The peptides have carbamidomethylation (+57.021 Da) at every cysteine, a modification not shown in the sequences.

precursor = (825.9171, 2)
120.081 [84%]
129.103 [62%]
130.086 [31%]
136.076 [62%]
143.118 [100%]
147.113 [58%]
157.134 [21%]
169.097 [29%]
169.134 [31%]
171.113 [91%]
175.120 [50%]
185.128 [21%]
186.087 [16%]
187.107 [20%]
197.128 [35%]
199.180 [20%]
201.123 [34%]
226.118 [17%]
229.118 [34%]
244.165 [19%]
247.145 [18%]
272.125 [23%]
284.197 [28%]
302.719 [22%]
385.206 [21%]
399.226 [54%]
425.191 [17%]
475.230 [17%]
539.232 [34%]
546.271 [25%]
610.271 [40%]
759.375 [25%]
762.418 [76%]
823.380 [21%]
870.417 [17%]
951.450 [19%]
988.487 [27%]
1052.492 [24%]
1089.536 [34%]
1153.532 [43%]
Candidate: GLLDVTTQNVANMM[+15.9949]K
Posterior probability: 0.55
Other possibilities: GLLDVTTQNVANM[+15.9949]MK 0.40
Positional isomers that this scan does not fully resolve.
Source protein: Skp1-related protein (skr-3, G5EE67) | Location: 119-133 | Species: Caenorhabditis elegans
Labelled peaks (top candidate):
129.103	y1-18
130.086	y1-17
143.118	a2
147.113	y1
171.113	b2
284.197	b3
399.226	b4
425.191	y3
475.230	y4-64
539.232	y4
546.271	y5-64
610.271	y5
823.380	y7
951.450	y8
988.487	y9-64
1052.492	y9
1089.536	y10-64
1153.532	y10

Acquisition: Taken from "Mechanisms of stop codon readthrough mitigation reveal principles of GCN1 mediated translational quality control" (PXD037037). The study's record names Caenorhabditis elegans and Homo sapiens. Protease: trypsin. The mass spectrometer used was Q Exactive HF, with HCD as the fragmentation method.